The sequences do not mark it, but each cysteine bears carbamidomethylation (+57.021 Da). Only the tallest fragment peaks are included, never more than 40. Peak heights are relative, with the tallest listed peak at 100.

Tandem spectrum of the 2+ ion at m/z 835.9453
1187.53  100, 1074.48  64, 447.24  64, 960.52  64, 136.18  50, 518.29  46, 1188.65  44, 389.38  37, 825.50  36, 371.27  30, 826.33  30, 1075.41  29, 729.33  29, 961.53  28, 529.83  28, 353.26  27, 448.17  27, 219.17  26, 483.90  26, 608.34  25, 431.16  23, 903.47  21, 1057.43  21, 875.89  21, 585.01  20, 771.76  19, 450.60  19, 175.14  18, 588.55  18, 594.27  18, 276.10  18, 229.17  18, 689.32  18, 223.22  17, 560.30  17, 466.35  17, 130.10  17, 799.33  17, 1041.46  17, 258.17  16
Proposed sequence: LGISILNGGNSDVQQR (0.99)
Modifications: none; Calculated monoisotopic mass: 1669.8747 Da; Precursor error: +0.8 ppm; Explained intensity: 46%; Cleavages seen: 8 of 15; Protein match: Ryanodine receptor 1 (ryr1b, A0A8M6YTI2); Location: 3829-3844; Residues whose order the peaks leave open: L1-S4, N10-V13
Annotation: 175.14 (y1) | 353.26 (b4-H2O) | 371.27 (b4) | 431.16 (y3) | 466.35 (b5-H2O) | 594.27 (y11^2) | 825.50 (b9) | 903.47 (y8) | 960.52 (y9) | 961.53 (y9 iso1) | 1057.43 (y10-NH3) | 1074.48 (y10) | 1075.41 (y10 iso1) | 1187.53 (y11) | 1188.65 (y11 iso1)

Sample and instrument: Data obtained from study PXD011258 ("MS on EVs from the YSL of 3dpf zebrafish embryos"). Sample source (organism): Danio rerio. Recorded for this sample: material: extracellular vesicles. Peptides were produced with trypsin as the protease. Instrument and fragmentation method: LTQ Orbitrap, HCD. Low-resolution MS/MS; allow 0.5 m/z on fragment masses.